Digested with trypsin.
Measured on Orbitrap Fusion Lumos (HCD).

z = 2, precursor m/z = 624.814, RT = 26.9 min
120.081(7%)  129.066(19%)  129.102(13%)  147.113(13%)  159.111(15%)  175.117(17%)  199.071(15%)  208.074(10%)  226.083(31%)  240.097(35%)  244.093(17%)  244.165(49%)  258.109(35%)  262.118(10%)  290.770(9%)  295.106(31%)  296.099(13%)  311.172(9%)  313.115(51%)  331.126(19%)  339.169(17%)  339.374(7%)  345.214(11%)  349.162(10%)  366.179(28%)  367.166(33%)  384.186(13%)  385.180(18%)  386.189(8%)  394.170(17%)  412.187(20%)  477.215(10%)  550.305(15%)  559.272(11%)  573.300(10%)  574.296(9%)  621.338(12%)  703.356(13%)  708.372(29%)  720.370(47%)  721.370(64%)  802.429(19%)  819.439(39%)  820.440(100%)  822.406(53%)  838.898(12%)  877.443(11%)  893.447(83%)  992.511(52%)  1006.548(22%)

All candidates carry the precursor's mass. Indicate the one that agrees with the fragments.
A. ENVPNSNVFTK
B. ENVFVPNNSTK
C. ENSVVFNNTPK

(C)

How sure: 99%
Fragment assignments:
313.115  b3-H2O
244.165  y2
720.370  y6
819.439  y7
226.083  b2-H2O
412.187  b4-H2O
331.126  b3
244.093  b2
129.102  y1-H2O
147.113  y1
345.214  y3
573.300  y5
120.081  immonium F